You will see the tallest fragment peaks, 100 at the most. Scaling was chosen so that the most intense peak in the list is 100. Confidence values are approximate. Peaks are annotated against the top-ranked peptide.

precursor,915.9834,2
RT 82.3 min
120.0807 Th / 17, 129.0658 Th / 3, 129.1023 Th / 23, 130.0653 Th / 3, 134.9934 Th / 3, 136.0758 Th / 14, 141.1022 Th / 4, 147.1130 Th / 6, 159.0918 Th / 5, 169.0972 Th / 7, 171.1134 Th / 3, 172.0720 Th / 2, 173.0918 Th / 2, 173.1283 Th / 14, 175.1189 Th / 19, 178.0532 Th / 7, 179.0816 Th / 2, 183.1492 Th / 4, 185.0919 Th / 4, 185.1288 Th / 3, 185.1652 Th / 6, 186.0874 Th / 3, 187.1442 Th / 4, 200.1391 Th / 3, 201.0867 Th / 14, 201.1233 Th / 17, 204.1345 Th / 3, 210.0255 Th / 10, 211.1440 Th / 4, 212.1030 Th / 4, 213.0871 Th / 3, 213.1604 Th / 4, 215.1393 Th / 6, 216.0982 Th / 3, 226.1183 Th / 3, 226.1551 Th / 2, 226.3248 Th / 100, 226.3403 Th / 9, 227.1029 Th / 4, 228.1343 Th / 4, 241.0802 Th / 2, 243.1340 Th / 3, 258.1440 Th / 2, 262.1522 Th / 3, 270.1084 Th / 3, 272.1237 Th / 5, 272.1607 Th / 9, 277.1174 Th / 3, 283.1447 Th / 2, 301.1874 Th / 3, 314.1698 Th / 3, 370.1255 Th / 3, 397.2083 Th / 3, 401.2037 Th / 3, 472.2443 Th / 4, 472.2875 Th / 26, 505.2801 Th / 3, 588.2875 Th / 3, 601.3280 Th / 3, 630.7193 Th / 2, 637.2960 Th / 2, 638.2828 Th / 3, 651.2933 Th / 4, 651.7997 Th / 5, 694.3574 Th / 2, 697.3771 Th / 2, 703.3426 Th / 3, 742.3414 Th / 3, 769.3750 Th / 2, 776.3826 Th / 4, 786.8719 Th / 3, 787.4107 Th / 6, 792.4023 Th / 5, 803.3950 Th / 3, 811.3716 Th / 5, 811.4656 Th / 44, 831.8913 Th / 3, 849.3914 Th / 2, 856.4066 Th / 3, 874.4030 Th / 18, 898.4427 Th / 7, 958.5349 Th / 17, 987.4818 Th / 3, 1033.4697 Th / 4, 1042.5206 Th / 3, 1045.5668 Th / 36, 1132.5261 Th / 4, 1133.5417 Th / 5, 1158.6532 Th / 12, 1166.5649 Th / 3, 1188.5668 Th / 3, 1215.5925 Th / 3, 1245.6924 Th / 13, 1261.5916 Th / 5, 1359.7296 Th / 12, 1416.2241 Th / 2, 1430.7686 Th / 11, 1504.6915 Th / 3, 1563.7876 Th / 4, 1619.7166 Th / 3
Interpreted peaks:
- y1 +R, 175.1189
- y2 +S, 262.1522
- y4 +PL, 472.2875
- y5 +E, 601.3280
- y7 +PL, 811.4656
- y8 +F, 958.5349
- y9 +S, 1045.5668
- y10 +L, 1158.6532
- y11 +S, 1245.6924
- y12 +N, 1359.7296
- y13 +A, 1430.7686
- b2 +SL, 201.1233
- b3 +A, 272.1607
- b4 +E, 401.2037
- b5 +A, 472.2443
- b8-NH3, 769.3750
- b9-NH3, 856.4066
- a2, 173.1283
- AEA internal, 272.1237
- LAE internal, 314.1698
- immonium F, 120.0807
Ranked matches:
* SLAEANSLSFPLEPLSR (confidence 99%)
Formula: C81H131N21O27
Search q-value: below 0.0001
Neutral mass: 1829.952 Da
Order not fixed by the main ion series: S1-L2, P11-L12, P14-L15

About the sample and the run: The sample derives from Rattus norvegicus. Recorded for this sample: strain: Brown Norway; material: visual cortex. enzyme=trypsin. Data acquired on Orbitrap Exploris 480.